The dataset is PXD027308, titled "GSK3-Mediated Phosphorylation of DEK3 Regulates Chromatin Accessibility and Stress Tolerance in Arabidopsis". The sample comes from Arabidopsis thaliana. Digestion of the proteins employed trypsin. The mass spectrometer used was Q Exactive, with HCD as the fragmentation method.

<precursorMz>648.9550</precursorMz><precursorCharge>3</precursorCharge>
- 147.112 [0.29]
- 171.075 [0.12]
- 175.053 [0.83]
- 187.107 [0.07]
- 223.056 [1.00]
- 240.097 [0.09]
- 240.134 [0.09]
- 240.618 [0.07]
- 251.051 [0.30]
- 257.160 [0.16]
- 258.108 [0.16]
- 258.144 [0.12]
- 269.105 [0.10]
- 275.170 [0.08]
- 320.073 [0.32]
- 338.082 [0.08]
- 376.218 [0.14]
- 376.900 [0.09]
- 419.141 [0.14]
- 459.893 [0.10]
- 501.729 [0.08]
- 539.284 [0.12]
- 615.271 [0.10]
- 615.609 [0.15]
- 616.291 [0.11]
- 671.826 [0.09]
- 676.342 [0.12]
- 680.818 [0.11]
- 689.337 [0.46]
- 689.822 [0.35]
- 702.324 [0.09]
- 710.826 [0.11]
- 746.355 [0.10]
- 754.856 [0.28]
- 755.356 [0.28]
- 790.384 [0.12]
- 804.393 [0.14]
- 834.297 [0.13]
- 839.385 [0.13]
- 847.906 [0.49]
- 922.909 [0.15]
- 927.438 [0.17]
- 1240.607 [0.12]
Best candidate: TC[+45.9877]SVMHEALHNHYTQK, 90%
Precursor neutral mass: 1943.843 Da
Ions assigned: 147.112 (y1); 187.107 (SV internal); 223.056 (a2); 251.051 (b2); 257.160 (y2-H2O); 258.144 (y2-NH3); 269.105 (MH internal); 275.170 (y2); 320.073 (b3-H2O); 338.082 (b3); 376.218 (y3); 419.141 (b4-H2O); 539.284 (y4); 615.271 (y15+++); 615.609 (y15+++ 13C); 676.342 (y5); 680.818 (y11-NH3++); 689.337 (y11++); 754.856 (y12++); 755.356 (y12++ 13C); 790.384 (y6); 804.393 (y13++); 834.297 (b7); 839.385 (y14-NH3++); 847.906 (y14++); 927.438 (y7); 1240.607 (y10)